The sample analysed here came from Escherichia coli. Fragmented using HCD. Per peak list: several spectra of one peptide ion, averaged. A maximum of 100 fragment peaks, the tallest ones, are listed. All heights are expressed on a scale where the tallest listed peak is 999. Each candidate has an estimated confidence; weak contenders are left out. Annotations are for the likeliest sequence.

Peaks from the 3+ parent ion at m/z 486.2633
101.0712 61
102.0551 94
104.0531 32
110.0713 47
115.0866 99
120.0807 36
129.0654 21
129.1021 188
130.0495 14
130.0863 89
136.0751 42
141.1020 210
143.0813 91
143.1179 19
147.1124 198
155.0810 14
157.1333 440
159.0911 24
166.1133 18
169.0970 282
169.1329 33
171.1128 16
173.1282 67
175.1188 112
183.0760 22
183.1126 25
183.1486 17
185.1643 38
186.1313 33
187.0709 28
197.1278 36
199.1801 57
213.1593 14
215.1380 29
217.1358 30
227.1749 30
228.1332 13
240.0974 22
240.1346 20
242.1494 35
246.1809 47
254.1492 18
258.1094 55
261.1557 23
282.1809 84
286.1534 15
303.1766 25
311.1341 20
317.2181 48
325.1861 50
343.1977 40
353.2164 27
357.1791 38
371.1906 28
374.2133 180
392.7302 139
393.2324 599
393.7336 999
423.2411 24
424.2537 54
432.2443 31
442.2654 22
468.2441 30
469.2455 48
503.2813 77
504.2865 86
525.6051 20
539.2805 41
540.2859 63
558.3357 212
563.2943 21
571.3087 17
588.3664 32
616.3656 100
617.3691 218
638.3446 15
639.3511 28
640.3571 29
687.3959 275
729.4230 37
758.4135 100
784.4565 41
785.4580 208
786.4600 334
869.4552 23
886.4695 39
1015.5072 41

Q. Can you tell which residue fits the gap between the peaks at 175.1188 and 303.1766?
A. With a residue mass of 128.0586, glutamine (Q) matches the gap of 128.0578.

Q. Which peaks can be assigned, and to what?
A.
175.1188  y_1 +R
303.1766  y_2 +Q
374.2133  y_3 +A
558.3357  y_5 +AL
758.4135  y_7 +AE
886.4695  y_8 +Q
1015.5072  y_9 +E
143.0813  b_2 +AA
242.1494  b_3 +V
343.1977  b_4 +T
442.2654  b_5 +V
571.3087  b_6 +E
286.1534  y_2-NH3
869.4552  y_8-NH3
325.1861  b_4-H2O
424.2537  b_5-H2O
115.0866  a_2
357.1791  internal-VEQ
101.0712  imm(Q)
102.0551  imm(E)

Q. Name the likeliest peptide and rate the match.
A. AAVTVEQAEALAQR (prob. 99%)

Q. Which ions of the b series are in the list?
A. b2, b3, b4, b5 and b6.

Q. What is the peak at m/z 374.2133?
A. The ion y_3 accounts for m/z 374.2133: the last 3 residues (AQR), charge 1+.